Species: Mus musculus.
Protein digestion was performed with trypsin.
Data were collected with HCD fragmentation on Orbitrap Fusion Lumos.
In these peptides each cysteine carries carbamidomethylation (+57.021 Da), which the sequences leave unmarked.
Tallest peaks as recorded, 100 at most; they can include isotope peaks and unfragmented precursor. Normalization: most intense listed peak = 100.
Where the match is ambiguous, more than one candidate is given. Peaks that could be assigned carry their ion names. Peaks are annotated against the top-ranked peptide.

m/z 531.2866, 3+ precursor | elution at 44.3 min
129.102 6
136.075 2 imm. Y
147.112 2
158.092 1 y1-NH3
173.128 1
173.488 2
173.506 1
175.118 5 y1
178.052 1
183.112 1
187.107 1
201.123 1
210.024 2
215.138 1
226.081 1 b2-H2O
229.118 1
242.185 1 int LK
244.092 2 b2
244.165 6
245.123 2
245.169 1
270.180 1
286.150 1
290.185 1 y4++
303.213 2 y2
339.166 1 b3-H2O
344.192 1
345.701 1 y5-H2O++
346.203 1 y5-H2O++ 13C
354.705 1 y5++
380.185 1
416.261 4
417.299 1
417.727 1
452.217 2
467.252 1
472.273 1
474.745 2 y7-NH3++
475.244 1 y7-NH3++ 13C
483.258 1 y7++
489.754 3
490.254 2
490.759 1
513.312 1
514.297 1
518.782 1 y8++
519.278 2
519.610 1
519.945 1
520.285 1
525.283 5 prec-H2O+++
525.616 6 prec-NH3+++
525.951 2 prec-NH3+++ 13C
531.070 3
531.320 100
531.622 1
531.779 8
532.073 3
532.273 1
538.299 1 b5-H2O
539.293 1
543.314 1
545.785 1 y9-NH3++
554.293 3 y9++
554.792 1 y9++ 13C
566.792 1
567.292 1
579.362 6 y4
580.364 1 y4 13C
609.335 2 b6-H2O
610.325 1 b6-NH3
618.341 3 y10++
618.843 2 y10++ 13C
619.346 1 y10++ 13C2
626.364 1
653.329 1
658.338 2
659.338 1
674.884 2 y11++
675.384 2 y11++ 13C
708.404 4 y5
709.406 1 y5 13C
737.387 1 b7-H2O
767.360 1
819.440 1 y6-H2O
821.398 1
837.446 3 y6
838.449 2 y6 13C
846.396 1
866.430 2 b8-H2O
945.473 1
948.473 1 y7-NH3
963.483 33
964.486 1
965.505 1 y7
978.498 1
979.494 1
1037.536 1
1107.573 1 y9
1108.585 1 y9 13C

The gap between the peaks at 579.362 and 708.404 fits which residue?
Peak-to-peak difference 129.042; matches glutamate (E), residue mass 129.043.

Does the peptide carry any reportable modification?
The answer is no.

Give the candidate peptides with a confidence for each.
ENLKAAQEEYIKR (99%)

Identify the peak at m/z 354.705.
m/z 354.705 is due to y5++, that is, the last 5 residues (EYIKR), charge 2+.

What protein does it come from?
Fructose-bisphosphate aldolase A (Aldoa, P05064), residues 319 to 331; it is shared, with other genes numbering 1.

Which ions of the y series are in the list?
y1, y2, y4, y5, y6, y7, y8, y9, y10 and y11.